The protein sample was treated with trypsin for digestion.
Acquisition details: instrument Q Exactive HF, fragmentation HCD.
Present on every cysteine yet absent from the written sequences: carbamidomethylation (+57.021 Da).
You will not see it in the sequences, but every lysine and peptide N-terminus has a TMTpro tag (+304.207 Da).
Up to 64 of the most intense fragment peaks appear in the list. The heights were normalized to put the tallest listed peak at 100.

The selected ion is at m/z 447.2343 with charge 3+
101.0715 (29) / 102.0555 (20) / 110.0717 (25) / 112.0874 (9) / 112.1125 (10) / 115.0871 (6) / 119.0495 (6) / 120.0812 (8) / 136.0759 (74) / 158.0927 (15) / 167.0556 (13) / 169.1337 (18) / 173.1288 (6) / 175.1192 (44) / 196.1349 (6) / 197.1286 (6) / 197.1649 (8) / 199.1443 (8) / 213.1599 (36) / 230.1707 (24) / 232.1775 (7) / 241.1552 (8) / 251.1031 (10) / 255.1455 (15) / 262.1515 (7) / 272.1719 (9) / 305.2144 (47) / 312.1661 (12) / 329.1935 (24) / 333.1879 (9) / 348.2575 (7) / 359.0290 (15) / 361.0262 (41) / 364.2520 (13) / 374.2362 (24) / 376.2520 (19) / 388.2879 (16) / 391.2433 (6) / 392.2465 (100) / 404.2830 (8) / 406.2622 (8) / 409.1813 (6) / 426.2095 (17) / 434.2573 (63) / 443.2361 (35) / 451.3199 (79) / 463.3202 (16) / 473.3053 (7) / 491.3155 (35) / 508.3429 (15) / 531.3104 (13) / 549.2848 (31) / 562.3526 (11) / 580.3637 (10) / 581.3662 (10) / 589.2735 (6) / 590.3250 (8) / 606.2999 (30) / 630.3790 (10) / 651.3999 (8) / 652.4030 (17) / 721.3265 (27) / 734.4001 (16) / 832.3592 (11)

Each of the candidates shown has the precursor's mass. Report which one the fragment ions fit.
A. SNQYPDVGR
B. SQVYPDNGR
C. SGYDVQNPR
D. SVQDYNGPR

Answer: D, SVQDYNGPR.

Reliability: 99%
Interpreted peaks: imm(Q) (101.07); imm(R-NH3) (112.09); imm(Y) (136.08); y1-NH3 (158.09); y1 (175.12); y2-NH3 (255.15); y2 (272.17); intact tag (305.21); y3-NH3 (312.17); y3 (329.19); a1 (364.25); b1 (392.25); y4-NH3 (426.21); y4 (443.24); a2 (463.32); b2-H2O (473.31); b2 (491.32); y5-NH3 (589.27); y5 (606.30); y6 (721.33); b4 (734.40); y7-NH3 (832.36)